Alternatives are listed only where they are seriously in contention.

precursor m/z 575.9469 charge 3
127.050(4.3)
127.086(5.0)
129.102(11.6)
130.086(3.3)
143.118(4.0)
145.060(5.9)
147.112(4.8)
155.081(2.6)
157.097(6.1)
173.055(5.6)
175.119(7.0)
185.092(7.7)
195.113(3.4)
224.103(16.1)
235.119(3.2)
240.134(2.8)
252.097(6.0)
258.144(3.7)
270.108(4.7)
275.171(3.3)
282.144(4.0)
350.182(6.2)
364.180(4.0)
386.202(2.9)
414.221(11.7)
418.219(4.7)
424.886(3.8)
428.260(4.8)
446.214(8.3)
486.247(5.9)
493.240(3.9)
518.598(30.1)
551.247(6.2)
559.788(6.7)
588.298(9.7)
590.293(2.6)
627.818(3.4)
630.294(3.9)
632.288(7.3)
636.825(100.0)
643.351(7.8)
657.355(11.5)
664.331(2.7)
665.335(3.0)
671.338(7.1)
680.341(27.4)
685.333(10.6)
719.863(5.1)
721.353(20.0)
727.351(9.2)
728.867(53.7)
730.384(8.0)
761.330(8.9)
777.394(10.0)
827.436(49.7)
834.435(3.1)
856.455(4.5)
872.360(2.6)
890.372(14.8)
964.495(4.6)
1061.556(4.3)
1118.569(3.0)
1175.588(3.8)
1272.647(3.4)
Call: N[Deamidated]GPPSPGGPHPSSQGPVR
Confidence: 0.95
Modifications: deamidation on N1; Theoretical neutral mass: 1724.8230 Da; Backbone bonds with an ion: 13 of 17; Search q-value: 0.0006; Source protein: LysM domain-containing protein (AXG93_4448s1050, A0A176VD03); Protein positions: 311-328; Species: Marchantia polymorpha; Residues the ladder does not order: N1-G2, S13-Q14, G15-V17
Peaks accounted for:
- 175.119: y1
- 428.260: y4
- 643.351: y6
- 730.384: y7
- 827.436: y8
- 414.221: y8^2
- 964.495: y9
- 1061.556: y10
- 1118.569: y11
- 559.788: y11^2
- 1175.588: y12
- 588.298: y12^2
- 1272.647: y13
- 636.825: y13^2
- 680.341: y14^2
- 728.867: y15^2
- 486.247: y15^3
- 777.394: y16^2
- 518.598: y16^3
- 173.055: b2
- 270.108: b3
- 551.247: b6
- 627.818: y13-H2O^2
- 671.338: y14-H2O^2
- 719.863: y15-H2O^2
- 252.097: b3-H2O
- 145.060: a2
- 127.086: internal GP-CO
- 155.081: internal GP
- 157.097: internal PS-CO
- 185.092: internal PS
- 195.113: internal PP
- 235.119: internal PH
- 282.144: internal PPS
- 446.214: internal PGGPH
- 493.240: internal PPSPGG

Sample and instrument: Derived from Marchantia polymorpha. Protease for the digest: trypsin. Instrument: Orbitrap Exploris 480 (fragmentation by HCD).